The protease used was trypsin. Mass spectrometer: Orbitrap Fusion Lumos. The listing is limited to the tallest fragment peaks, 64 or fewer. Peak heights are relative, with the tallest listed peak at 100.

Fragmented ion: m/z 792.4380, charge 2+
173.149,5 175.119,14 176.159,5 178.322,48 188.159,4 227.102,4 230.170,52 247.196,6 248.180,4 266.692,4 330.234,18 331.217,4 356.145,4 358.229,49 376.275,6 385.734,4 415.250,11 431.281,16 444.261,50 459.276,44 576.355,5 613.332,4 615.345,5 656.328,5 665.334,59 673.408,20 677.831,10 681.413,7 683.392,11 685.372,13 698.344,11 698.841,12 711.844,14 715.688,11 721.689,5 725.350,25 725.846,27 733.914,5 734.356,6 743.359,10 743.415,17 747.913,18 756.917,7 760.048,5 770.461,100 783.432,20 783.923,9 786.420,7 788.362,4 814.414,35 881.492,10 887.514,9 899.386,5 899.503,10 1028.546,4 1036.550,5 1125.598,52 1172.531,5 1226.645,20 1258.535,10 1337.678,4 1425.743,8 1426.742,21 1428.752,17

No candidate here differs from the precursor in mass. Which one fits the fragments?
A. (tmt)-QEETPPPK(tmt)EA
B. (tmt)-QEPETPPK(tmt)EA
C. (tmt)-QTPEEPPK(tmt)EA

The peptide is (tmt)-QTPEEPPK(tmt)EA (C). The b and y ion matches total 9 for A, 9 for B and 14 for C.

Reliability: almost certain
Annotation:
227.102,int PE
230.170,intact tag
330.234,a1
356.145,int PEE
358.229,b1
385.734,y5^2+
431.281,a2
459.276,b2
576.355,y3
673.408,y4
681.413,int EPPK(tmt)
683.392,b8^2+
685.372,b4
747.913,b9^2+
770.461,y5
783.432,prec-H2O^2+
783.923,prec-NH3^2+
786.420,a5
814.414,b5
881.492,y6-H2O
899.503,y6
1028.546,y7
1125.598,y8
1226.645,y9